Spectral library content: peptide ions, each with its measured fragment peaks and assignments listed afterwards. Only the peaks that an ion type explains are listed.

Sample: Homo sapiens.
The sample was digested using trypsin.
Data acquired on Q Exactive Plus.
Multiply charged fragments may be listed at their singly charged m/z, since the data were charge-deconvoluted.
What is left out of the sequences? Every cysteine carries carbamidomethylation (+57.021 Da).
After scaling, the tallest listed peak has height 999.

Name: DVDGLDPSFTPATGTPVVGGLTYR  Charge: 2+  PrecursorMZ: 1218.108
169.096	17	int PA
175.117	20	y1
185.090	21	int PS
187.106	56	a2
215.100	43	b2
286.136	36	int DGL
300.115	23	int DPS
314.144	28	int PSF-H2O
330.126	13	b3
332.158	18	int PSF
387.148	65	b4
401.162	136	int DGLD
428.211	11	int PATGT
433.205	47	int PSFT
439.227	12	y3
472.232	15	a5
500.230	14	b5
615.256	15	b6
666.349	105	y6
765.421	37	y7
961.534	262	y9
1047.446	14	b10
1119.608	149	y11
1220.649	101	y12
1388.737	999	y14
1489.787	300	y15
1820.925	330	y18
Certainty: 99%

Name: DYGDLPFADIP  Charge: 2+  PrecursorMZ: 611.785
86.096	366	imm L/I
88.039	15	a1
116.070	999	y1
120.080	43	imm F
136.075	59	imm Y
201.122	27	int DL-CO
217.132	95	int PF-CO
229.117	11	int DL
229.153	27	y2
245.127	95	int PF
251.101	292	a2
279.096	106	b2
286.139	11	int GDL
316.164	90	int PFA
334.137	39	int FAD
336.117	78	b3
431.190	588	int PFAD
433.135	14	b4-H2O
451.143	123	b4
536.232	30	a5
544.274	67	y5-H2O
546.214	19	b5-H2O
564.228	69	b5
661.277	16	b6
Certainty: 99%